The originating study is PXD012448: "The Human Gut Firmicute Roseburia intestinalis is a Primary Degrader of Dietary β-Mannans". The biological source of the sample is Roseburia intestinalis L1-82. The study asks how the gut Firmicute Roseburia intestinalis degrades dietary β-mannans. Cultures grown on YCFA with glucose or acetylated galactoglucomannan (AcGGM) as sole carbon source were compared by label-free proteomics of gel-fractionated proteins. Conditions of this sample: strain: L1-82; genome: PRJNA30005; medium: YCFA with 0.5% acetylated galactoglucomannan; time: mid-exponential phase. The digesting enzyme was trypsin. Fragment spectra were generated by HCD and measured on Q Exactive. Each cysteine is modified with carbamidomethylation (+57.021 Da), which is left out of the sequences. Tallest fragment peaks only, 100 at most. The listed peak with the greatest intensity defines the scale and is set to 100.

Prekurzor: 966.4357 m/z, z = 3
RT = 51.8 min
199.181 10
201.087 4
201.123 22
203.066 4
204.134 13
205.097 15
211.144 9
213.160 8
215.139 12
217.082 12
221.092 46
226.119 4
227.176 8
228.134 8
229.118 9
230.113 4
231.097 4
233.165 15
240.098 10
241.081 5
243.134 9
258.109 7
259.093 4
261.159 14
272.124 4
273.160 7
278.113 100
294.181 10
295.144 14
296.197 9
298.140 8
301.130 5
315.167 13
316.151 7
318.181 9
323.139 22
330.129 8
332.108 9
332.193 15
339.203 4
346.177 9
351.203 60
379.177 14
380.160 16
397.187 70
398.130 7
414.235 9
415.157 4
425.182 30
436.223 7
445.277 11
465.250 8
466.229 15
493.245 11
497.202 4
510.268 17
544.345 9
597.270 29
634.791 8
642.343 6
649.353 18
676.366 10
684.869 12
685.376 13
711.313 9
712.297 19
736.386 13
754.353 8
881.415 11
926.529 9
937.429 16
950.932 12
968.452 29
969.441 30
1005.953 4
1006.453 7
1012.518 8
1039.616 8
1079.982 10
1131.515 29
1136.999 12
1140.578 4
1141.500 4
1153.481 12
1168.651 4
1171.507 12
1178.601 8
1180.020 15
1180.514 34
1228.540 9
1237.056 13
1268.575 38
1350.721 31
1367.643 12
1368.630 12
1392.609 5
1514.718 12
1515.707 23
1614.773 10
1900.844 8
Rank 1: GYGFISDEQGN[Deamidated]DVFVHYSGLNMDGFK
P(correct): 80%
Matched peaks: b2 (221.09); b3 (278.11); y2 (294.18); int. ISD-H2O (298.14); int. ISD (316.15); int. GFI (318.18); int. N[Deamidated]DV (330.13); int. SDE (332.11); y3 (351.20); a4 (397.19); b4 (425.18); y4 (466.23); y5 (597.27); y11^2 (634.79); y6 (711.31); y8 (881.42); y17^2 (950.93); y9 (968.45); y18-H2O^2 (1005.95); y18-NH3^2 (1006.45); y10 (1131.52); y20^2 (1137.00); y21-H2O^2 (1171.51); y21^2 (1180.51); y22-NH3^2 (1228.54); y22^2 (1237.06); y11 (1268.58); y12 (1367.64); y13 (1514.72); y17 (1900.84)